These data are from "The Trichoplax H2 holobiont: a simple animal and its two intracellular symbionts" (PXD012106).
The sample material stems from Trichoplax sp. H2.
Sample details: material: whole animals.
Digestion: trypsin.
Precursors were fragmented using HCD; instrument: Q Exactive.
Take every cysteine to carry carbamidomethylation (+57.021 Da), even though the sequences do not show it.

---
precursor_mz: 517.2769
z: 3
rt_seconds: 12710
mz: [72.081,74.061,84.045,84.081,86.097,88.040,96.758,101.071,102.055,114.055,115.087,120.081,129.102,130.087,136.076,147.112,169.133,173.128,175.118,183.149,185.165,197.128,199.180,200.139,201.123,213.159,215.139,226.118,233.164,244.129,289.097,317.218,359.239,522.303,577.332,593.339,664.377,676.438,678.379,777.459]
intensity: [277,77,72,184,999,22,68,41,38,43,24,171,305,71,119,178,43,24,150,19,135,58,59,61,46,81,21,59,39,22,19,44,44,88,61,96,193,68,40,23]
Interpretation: VLCQSNAIAAYLAR
Conf.: very high
Alternatives: nothing close
Modifications: only the fixed ones
Error: +0.4 ppm
Bonds covered: 7 of 13
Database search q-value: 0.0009
Measured neutral mass: 1548.809 Da
Order taken from the database: V1-L2, C3-A7, L12-A13
Fragment matches:
175.118: y1
359.239: y3
522.303: y4
593.339: y5
664.377: y6
777.459: y7
213.159: b2
185.165: a2
289.097: int. CQ
72.081: imm. V
84.045: imm. Q-NH3
86.097: imm. L/I
101.071: imm. Q
136.076: imm. Y